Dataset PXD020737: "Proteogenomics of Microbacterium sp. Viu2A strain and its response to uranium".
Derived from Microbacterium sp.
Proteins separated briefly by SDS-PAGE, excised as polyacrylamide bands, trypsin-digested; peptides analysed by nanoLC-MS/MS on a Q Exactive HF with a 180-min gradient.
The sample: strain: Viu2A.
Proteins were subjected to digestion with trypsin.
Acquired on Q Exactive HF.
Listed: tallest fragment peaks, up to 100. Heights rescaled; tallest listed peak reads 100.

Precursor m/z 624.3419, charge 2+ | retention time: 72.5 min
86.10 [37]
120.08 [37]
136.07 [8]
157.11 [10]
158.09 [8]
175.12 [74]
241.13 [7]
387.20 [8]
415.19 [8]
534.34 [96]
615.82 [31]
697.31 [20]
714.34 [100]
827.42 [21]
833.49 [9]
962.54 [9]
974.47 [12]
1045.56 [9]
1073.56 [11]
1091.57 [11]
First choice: REELADIFVR
How sure: high, 99%
Not ruled out: none in contention
Molecular formula: C55H90N16O17 | Mass error: +1.8 ppm | Explained intensity: 95% | Cleavages seen: 6 of 9 | Residues the ladder does not order: L4-D6, F8-V9
Ion assignments: 714.34 (b(6)) | 534.34 (y(4)) | 175.12 (y(1)) | 86.10 (Imm-L/I) | 120.08 (Imm-F) | 615.82 (prec-NH3^2) | 827.42 (b(7)) | 697.31 (b(6)-NH3) | 1073.56 (b(9)) | 1091.57 (y(9)) | 157.11 (y(1)-H2O) | 962.54 (y(8)) | 833.49 (y(7)) | 1045.56 (a(9)) | 387.20 (a(3)) | 415.19 (b(3)) | 158.09 (y(1)-NH3)